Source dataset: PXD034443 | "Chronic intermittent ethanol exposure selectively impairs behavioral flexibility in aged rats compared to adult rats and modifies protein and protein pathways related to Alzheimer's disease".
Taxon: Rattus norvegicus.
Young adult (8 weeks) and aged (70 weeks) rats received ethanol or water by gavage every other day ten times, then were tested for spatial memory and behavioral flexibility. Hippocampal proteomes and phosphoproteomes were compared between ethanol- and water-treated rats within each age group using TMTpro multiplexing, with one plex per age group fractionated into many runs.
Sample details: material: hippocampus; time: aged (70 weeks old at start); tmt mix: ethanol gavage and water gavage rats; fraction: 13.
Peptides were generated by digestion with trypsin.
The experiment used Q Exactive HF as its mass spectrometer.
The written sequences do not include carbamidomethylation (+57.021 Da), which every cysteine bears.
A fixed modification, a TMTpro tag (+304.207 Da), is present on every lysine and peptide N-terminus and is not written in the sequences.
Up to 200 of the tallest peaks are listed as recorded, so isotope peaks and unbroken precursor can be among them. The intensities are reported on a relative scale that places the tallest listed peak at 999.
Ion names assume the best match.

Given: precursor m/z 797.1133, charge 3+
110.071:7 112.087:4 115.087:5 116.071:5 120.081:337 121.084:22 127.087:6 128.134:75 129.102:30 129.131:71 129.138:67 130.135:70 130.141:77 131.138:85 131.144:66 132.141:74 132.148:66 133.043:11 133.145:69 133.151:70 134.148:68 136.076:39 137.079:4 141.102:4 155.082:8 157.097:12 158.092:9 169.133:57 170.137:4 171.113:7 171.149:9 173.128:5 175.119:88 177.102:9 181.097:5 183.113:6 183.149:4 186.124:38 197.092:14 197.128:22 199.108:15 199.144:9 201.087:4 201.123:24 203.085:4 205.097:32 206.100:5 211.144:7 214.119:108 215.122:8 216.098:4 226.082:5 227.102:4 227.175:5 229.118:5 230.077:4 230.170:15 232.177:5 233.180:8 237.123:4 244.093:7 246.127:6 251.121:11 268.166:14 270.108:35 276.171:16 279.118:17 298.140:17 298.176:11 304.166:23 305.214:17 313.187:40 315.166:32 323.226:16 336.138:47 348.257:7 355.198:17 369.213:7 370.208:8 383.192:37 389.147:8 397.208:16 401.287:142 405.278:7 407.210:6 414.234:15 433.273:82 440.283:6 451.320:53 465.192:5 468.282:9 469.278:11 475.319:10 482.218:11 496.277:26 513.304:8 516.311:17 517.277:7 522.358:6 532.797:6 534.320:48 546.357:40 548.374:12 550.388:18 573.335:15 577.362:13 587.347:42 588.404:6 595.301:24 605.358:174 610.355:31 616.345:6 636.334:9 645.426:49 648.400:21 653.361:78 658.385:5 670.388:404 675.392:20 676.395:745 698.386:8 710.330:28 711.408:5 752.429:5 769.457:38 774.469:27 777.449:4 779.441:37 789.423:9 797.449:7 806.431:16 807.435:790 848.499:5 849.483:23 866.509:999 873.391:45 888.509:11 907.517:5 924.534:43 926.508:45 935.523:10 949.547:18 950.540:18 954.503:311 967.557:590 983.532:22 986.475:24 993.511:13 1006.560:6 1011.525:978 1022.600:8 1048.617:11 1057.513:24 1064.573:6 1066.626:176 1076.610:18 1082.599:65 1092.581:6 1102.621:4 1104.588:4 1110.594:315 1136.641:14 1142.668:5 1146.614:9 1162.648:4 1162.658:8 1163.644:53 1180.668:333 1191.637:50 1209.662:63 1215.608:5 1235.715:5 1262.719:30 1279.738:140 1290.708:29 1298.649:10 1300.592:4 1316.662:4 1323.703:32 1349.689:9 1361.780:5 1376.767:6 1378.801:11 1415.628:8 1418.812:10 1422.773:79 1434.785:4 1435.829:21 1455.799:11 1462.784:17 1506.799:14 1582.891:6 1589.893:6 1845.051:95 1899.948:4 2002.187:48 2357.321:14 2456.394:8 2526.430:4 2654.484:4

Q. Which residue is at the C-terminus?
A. R = arginine.

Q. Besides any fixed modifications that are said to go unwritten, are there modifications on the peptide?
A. No, none to report.

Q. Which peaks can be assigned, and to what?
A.
mz,ion
175.119,y1
401.287,y3
516.311,y4
573.335,y5
670.388,y6
769.457,y7
866.509,y8
967.557,y9
1066.626,y10
1180.668,y11
1279.738,y12
1378.801,y13
1435.829,y14
1582.891,y15
433.273,b1
534.320,b2
605.358,b3
676.395,b4
807.435,b5
954.503,b6
1011.525,b7
1110.594,b8
1209.662,b9
1323.703,b10
1422.773,b11
158.092,y1-NH3
653.361,y6-NH3
752.429,y7-NH3
848.499,y8-H2O
849.483,y8-NH3
949.547,y9-H2O
1048.617,y10-H2O
1162.658,y11-H2O
1163.644,y11-NH3
1262.719,y12-NH3
1361.780,y13-NH3
1418.812,y14-NH3
587.347,b3-H2O
658.385,b4-H2O
789.423,b5-H2O
993.511,b7-H2O
1092.581,b8-H2O
1506.799,b12-NH3
405.278,a1
577.362,a3
648.400,a4
779.441,a5
926.508,a6
983.532,a7
1082.599,a8
127.087,int(PG-CO)
129.102,int(GV-CO)
155.082,int(PG)
157.097,int(GV)
169.133,int(PV-CO)
171.113,int(TP-CO)
171.149,int(VV-CO)
173.128,int(VT-CO)
177.102,int(FG-CO)
181.097,int(TP-H2O)
183.113,int(VT-H2O)
186.124,int(VN-CO)
197.128,int(PV)
199.108,int(TP)
199.144,int(VV)
201.123,int(VT)
203.085,int(AM)
205.097,int(FG)
214.119,int(VN)
227.175,int(LL)
229.118,int(DL)
251.121,int(MF-CO)
270.108,int(PGD)
279.118,int(MF)
298.176,int(VTP)
304.166,int(FGV)
313.187,int(VVN)
315.166,int(NVT)
336.138,int(MFG)
370.208,int(GVVN)
383.192,int(PGDL)
414.234,int(VNVT)
496.277,int(PGDLL)
112.087,imm. R-NH3
120.081,imm. F
305.214,tag ion
128.134,reporter ion
129.131,reporter ion
129.138,reporter ion
130.135,reporter ion
130.141,reporter ion
131.138,reporter ion
131.144,reporter ion
132.141,reporter ion
132.148,reporter ion
133.145,reporter ion
133.151,reporter ion
134.148,reporter ion
121.084,imm. F M+1
170.137,int(PV-CO) M+1
206.100,int(FG) M+1
215.122,int(VN) M+1

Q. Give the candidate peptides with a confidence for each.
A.
1) QTAAMFGVVNVTPVPGDLLR 0.99

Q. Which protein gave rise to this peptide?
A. non-specific serine/threonine protein kinase (Ttbk1, A0A8I5ZQS3), residues 333 to 352 (other genes whose proteins hold it: 1).